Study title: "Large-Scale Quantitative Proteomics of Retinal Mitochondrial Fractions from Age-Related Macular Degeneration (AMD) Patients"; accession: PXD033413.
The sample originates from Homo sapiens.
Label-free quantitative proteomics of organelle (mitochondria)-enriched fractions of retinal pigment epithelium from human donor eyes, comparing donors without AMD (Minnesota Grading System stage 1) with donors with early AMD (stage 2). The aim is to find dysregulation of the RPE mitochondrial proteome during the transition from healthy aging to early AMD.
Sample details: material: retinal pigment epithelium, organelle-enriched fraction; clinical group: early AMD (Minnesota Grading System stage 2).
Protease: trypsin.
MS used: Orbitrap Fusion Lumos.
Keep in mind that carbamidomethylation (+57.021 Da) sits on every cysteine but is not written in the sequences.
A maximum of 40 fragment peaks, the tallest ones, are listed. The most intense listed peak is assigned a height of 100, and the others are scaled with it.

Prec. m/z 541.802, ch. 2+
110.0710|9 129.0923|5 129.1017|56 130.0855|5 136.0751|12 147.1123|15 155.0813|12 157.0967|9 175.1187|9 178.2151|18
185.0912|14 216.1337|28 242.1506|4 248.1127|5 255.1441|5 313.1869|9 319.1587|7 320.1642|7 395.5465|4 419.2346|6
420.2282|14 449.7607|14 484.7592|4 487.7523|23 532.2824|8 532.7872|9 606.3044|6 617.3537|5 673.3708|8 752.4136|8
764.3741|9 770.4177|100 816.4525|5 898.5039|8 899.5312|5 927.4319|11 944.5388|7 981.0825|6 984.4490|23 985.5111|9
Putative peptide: PSKPGPVSWK [99%]
Theoretical neutral mass: 1081.5920 Da | Bonds covered: 5 of 9 | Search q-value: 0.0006 | From protein: Protein SCO1 homolog, mitochondrial (SCO1, O75880) | Protein's organism: Homo sapiens | Precursor neutral mass: 1081.589 Da | Order not fixed by the main ion series: P1-S2, G5-V7, S8-W9
Peak annotations:
mz,ion
129.1017,y1-H2O
130.0855,y1-NH3
147.1123,y1
155.0813,PG internal
157.0967,a2
185.0912,b2
216.1337,SK internal
313.1869,b3
420.2282,y3
449.7607,y8 2+
484.7592,y9-NH3 2+
673.3708,y6
752.4136,y7-H2O
770.4177,y7
898.5039,y8